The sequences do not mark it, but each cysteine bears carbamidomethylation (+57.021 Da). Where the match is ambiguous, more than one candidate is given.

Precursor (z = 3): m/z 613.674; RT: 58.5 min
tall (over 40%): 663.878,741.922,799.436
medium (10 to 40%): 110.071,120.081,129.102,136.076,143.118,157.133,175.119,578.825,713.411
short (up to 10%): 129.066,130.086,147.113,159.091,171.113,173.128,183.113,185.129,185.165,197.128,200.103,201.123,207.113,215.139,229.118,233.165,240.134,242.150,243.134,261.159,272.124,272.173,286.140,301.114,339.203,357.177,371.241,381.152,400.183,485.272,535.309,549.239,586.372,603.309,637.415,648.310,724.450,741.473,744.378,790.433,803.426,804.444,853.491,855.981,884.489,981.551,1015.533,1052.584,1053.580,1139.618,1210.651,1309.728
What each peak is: 175.119: y1 +R; 741.473: y6; 371.241: y6^2; 535.309: y9^2 +AQE; 578.825: y10^2 +S; 663.878: y12^2 +VA; 713.411: y13^2 +V; 741.922: y14^2 +G; 799.436: y15^2 +D; 855.981: y16^2 +I; 884.489: y17^2 +G; 129.066: b2 +AG; 242.150: b3 +I; 357.177: b4 +D; 637.415: y5-17; 724.450: y6-17; 853.491: y7-17; 981.551: y8-17; 1052.584: y9-17; 1139.618: y10-17; 1210.651: y11-17; 1309.728: y12-17; 790.433: y15-18^2; 143.118: internal-GI-28; 171.113: internal-GI; 200.103: internal-AQ; 201.123: internal-ID-28; 229.118: internal-ID; 272.124: internal-DGV; 286.140: internal-GID; 1053.580: y9-17 M+1
Top hit: AGIDGVVASAQESPILRR (0.99)
Chemical formula: C78H135N25O26
Share of listed intensity explained: 68%
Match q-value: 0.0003
Neutral mass: 1838.000 Da
Order not fixed by the main ion series: V7-A8, A10-E12, S13-R17

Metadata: Proteins were digested with trypsin. Data were collected with HCD fragmentation on Orbitrap Exploris 480.